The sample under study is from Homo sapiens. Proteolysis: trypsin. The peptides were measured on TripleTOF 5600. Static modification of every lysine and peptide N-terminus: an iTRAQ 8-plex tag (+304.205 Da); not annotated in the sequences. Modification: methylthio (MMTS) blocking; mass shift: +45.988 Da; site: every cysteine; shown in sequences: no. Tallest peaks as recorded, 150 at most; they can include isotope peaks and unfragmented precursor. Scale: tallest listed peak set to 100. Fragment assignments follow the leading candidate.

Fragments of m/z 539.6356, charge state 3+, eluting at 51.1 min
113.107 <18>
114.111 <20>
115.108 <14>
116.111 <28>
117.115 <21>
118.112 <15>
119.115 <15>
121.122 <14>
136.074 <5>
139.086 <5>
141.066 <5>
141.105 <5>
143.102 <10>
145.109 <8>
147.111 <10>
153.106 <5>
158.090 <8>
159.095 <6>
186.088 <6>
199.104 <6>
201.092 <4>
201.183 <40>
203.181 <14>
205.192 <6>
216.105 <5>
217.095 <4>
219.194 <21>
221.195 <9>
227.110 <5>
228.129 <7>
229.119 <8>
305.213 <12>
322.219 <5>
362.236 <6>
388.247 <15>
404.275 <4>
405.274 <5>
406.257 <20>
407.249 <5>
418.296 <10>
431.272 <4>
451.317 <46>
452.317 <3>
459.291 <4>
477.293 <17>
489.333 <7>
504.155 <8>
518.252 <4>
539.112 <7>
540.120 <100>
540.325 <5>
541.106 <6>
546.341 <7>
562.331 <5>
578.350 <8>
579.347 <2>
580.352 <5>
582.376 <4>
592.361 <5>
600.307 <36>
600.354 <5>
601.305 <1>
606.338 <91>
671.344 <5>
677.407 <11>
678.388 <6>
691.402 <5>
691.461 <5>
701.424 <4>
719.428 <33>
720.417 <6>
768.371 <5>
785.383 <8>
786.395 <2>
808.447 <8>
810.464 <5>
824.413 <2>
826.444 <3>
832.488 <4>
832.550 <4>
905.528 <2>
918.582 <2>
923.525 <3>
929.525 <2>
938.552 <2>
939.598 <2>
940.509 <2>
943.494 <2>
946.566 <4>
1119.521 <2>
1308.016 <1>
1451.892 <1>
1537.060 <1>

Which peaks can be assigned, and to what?
451.317  y1
600.307  y2
671.344  y3
785.383  y4
406.257  b1
477.293  b2
606.338  b3
719.428  b4
832.488  b5
946.566  b6
768.371  y4-NH3
459.291  b2-H2O
701.424  b4-H2O
929.525  b6-NH3
578.350  a3
305.213  tag ion
113.107  tag reporter
114.111  tag reporter
115.108  tag reporter
116.111  tag reporter
117.115  tag reporter
118.112  tag reporter
119.115  tag reporter
121.122  tag reporter
452.317  y1+i

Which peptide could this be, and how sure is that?
TAELLNACK
Confidence: very strong, 99%

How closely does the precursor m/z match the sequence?
The theoretical m/z is 539.6368, which gives an error of -2.3 ppm.

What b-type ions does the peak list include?
b1, b2, b3, b4, b5 and b6.

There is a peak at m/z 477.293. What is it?
The ion b2 accounts for m/z 477.293: the first 2 residues (TA), charge 1+.

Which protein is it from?
Aspartate--tRNA ligase, mitochondrial (DARS2, Q6PI48), residues 145 to 153.